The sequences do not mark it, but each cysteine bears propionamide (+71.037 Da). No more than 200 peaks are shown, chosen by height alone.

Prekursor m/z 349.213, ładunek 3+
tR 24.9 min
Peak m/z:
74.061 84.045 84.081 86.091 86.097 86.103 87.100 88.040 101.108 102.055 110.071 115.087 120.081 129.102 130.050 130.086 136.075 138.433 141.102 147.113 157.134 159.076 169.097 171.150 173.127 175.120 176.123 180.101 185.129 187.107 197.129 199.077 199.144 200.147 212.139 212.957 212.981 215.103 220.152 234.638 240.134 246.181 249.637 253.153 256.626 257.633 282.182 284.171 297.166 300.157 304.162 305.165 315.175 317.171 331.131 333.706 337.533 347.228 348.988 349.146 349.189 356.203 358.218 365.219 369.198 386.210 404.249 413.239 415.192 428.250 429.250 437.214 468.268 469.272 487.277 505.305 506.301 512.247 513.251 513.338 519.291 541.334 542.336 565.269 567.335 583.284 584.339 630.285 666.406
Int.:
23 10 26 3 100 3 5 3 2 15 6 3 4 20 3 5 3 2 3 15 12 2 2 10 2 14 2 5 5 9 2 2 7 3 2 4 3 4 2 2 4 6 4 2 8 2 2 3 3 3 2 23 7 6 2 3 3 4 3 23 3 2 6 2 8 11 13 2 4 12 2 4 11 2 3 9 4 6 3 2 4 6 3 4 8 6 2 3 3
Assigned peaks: 147.113 -> y1; 74.061 -> y1^2+; 246.181 -> y2; 347.228 -> y3; 404.249 -> y4; 253.153 -> y5^2+; 428.250 -> b4; 541.334 -> b5; 129.102 -> y1-18; 130.086 -> y1-17; 282.182 -> b3-17; 141.102 -> b3-18^2+; 101.108 -> a1; 513.338 -> a5; 300.157 -> int. LGE; 413.239 -> int. LGEI; 84.045 -> Imm-E-18; 84.081 -> Imm-K-17; 86.097 -> Imm-L/I; 102.055 -> Imm-E; 87.100 -> Imm-L/I isotope; 429.250 -> b4 isotope; 542.336 -> b5 isotope
Call: KLGEITGTVK, 99%
PTMs: none
Matched intensity: 46%
Backbone bonds with an ion: 6 of 9
Probable second peptide in the scan: RASAEDVVVVHGR/4 at m/z 349.44, with 175.120 -> y1; 315.175 -> b3; 369.198 -> y3; 468.268 -> y4; 567.335 -> y5; 630.285 -> b6; 666.406 -> y6

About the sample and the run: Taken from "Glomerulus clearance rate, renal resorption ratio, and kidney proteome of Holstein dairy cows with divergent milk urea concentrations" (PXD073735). organism=Bos taurus. Proteolysis was carried out with trypsin. The experiment used Q Exactive HF as its mass spectrometer.